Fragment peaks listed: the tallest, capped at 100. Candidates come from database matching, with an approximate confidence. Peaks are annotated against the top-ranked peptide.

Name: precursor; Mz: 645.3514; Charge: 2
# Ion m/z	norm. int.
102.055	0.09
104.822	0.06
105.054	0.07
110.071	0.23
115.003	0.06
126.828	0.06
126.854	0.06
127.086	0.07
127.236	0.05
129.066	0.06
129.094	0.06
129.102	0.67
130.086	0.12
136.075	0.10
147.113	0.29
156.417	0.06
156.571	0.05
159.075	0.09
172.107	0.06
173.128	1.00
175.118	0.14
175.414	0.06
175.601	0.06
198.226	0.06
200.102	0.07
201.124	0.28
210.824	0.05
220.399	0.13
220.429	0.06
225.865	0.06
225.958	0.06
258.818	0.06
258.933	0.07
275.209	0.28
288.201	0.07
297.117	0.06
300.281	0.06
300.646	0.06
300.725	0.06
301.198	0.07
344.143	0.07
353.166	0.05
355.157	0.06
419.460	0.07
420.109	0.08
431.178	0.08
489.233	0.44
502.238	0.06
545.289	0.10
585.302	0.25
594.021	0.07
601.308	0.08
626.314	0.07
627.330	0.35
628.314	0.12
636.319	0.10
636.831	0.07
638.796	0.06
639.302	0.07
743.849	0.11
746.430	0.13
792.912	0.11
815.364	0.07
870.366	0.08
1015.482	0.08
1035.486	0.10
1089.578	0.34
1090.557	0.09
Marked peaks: 147.11 (y1 +K) | 275.21 (y2 +K) | 1089.58 (y10) | 545.29 (y10²⁺) | 201.12 (b2 +TV) | 815.36 (b8) | 1015.48 (b10 +VT) | 129.10 (y1-H2O) | 130.09 (y1-NH3) | 173.13 (a2) | 636.83 (prec-NH3²⁺) | 110.07 (H immonium)
Peptide: TVHGPDAHVTKK
Confidence: 0.90
PTMs: none; Monoisotopic mass: 1288.6888 Da; Precursor error: -0.4 ppm; Explained intensity: 41%; Bonds covered: 4 of 11; Source protein: Zinc finger protein GLI2 (GLI2, P10070); Residues: 587-598; Species: Homo sapiens; Observed mass: 1288.688 Da; Order not shown by the fragments: T1-V2, H3-H8, V9-T10

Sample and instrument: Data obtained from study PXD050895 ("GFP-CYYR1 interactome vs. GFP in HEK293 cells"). The analysed material came from Homo sapiens. Sample details: strain: HEK293; material: cell lysate; extract: GFP-Trap affinity pull-down. The digesting enzyme was trypsin. Acquired on Q Exactive HF-X with HCD.